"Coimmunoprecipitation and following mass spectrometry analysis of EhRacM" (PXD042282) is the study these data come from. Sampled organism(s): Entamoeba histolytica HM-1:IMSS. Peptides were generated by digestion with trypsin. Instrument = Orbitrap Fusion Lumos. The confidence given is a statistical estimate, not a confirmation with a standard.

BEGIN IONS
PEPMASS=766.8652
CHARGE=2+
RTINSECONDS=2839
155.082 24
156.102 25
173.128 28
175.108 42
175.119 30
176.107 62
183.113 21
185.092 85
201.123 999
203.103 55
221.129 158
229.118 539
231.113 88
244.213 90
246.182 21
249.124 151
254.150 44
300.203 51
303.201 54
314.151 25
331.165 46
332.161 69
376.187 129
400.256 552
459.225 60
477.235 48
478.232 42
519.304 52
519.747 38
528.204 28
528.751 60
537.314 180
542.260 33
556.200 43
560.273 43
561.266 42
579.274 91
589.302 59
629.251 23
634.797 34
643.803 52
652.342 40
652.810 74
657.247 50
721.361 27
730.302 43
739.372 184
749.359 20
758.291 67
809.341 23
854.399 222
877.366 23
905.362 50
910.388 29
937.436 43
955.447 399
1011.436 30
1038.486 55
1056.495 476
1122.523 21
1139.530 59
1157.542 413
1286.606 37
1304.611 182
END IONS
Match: DIFTTTDSDHPGVK (confident)
Modifications: none
Elemental formula: C66H101N17O25
Theoretical neutral mass: 1531.7155 Da
Precursor mass error: +0.3 ppm
Explained intensity: 84%
Cleavages seen: 11 of 13
Protein: Sulfate adenylyltransferase (AS, O76156)
Protein's organism: Entamoeba histolytica
Residues whose order the peaks leave open: D1-I2, V13-K14
Ion assignments:
y2+ 246.182
y3+ 303.201
y4+ 400.256
y5+ 537.314
y6+ 652.342
y7+ 739.372
y8+ 854.399
y9+ 955.447
y9++ 478.232
y10+ 1056.495
y10++ 528.751
y11+ 1157.542
y11++ 579.274
y12+ 1304.611
y12++ 652.810
b2+ 229.118
b3+ 376.187
b4+ 477.235
y7-H2O+ 721.361
y9-H2O+ 937.436
y10-H2O+ 1038.486
y10-H2O++ 519.747
y11-H2O+ 1139.530
y12-H2O+ 1286.606
y12-H2O++ 643.803
b4-H2O+ 459.225
b5-H2O+ 560.273
a2+ 201.123
internal PG 155.082
internal TT-CO 175.108
internal TT-H2O 185.092
internal TT 203.103
internal FT-CO 221.129
internal FT-H2O 231.113
internal FT 249.124
internal PGV 254.150